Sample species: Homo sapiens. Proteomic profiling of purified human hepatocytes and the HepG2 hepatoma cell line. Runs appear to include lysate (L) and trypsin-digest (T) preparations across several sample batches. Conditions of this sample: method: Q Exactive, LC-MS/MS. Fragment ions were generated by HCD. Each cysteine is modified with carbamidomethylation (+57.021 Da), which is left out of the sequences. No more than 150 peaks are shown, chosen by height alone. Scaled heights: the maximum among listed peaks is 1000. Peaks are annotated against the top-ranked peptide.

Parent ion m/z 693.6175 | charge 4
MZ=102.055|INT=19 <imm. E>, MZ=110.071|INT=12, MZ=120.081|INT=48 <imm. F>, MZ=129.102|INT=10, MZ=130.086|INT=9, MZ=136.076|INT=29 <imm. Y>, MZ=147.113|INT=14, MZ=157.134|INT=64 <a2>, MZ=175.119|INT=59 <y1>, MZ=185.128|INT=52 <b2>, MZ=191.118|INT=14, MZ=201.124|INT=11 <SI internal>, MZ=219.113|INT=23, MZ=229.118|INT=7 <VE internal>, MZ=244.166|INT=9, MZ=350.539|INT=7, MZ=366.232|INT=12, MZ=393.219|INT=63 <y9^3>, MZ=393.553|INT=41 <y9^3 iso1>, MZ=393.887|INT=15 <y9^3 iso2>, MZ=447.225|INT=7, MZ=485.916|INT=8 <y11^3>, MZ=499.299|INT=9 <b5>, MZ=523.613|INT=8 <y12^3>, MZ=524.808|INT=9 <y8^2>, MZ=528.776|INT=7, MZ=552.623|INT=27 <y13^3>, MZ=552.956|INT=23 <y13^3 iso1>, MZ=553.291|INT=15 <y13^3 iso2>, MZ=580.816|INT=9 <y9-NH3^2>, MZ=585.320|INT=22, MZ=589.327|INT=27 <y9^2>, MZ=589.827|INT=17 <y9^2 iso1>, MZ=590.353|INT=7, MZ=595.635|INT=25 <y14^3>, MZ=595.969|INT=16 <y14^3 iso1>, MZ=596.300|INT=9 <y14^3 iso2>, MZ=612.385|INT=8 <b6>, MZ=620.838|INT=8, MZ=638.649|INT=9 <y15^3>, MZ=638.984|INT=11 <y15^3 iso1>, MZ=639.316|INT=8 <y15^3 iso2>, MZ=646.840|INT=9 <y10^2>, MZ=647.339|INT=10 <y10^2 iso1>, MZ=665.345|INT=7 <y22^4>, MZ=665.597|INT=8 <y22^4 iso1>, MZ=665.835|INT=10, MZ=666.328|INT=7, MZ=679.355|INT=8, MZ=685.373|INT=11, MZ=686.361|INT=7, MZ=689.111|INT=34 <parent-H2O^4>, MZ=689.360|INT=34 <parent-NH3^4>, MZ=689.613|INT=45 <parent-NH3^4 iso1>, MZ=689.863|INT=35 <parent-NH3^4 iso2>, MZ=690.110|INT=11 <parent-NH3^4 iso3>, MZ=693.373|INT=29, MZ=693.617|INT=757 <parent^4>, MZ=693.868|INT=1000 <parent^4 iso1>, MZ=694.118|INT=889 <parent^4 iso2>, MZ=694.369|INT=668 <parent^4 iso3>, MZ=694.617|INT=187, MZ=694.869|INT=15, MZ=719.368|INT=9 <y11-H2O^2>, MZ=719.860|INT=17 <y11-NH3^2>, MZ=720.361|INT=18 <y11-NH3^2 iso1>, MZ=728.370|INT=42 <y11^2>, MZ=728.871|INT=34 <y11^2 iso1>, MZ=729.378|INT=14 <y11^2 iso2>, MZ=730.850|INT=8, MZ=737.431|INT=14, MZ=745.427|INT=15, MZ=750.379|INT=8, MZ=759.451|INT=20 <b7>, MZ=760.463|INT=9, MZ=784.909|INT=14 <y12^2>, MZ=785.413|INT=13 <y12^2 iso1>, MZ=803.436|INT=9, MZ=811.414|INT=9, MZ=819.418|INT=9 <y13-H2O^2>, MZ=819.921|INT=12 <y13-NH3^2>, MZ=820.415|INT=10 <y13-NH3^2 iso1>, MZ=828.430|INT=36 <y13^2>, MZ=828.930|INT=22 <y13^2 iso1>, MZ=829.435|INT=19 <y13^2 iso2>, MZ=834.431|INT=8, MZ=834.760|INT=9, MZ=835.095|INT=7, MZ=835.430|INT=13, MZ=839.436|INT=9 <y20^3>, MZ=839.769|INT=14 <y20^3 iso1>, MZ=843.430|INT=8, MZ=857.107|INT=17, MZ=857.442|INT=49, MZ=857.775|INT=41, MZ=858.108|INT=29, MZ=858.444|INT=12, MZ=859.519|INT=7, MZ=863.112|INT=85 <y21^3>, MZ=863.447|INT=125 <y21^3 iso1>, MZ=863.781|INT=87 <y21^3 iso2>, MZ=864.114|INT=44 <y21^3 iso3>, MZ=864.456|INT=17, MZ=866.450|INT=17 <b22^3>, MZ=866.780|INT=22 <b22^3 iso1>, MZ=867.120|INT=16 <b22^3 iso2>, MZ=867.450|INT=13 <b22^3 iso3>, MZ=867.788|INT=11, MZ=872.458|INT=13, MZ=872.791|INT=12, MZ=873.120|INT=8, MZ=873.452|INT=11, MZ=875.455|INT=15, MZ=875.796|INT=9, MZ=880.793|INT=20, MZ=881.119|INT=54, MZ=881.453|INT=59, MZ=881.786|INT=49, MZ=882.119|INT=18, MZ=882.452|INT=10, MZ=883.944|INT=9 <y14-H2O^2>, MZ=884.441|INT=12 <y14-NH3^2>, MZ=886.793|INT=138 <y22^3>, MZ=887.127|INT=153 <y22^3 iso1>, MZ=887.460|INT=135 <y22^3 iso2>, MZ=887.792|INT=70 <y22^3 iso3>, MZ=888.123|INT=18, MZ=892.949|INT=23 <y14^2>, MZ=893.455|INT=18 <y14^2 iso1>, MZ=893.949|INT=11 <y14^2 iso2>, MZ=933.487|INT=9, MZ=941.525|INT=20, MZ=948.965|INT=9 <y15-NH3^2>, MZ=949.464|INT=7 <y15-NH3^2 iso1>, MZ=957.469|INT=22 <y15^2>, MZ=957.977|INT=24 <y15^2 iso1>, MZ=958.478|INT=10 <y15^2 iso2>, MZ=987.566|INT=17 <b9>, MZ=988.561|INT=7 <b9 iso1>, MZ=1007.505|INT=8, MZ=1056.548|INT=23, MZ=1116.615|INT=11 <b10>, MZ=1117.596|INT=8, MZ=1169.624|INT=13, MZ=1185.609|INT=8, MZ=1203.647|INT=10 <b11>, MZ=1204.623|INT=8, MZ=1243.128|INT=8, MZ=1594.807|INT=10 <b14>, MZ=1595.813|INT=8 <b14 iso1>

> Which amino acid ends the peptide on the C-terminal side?
That is arginine (R).

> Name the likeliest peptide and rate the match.
IAASRIFVEESIYDEFVRRSVER
Estimated confidence: 99%